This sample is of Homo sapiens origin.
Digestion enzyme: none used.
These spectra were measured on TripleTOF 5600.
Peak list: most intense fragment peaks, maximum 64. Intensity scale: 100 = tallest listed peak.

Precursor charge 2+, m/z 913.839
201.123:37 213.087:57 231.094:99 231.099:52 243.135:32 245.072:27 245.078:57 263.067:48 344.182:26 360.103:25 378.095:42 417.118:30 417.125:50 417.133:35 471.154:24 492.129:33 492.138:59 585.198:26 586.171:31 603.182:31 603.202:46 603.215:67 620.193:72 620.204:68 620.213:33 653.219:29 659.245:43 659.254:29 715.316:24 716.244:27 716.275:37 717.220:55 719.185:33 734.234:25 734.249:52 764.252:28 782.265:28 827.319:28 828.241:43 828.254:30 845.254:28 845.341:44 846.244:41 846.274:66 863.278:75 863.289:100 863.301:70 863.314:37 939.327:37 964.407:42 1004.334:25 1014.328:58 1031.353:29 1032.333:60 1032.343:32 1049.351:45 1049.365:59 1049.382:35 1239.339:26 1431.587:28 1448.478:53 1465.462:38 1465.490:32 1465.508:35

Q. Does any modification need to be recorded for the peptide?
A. Yes, oxidation on M1.

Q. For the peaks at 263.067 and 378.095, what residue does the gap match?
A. Here the gap is 115.028, a match for aspartate (D) with its residue mass of 115.027.

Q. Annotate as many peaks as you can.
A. 964.407 = y8, 263.067 = b2, 378.095 = b3, 492.138 = b4, 620.193 = b5, 734.234 = b6, 863.289 = b7, 1049.365 = b8, 1465.490 = b12, 231.099 = y2-H2O, 344.182 = y3-H2O, 1431.587 = y12-H2O, 603.182 = b5-NH3, 716.244 = b6-H2O, 717.220 = b6-NH3, 846.244 = b7-NH3, 1031.353 = b8-H2O, 1032.333 = b8-NH3, 1448.478 = b12-NH3, 360.103 = int(DED), 417.125 = int(GDED)

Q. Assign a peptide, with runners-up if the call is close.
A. M(+15.99)DDNQNEWGDEDLET
Estimated probability: 99%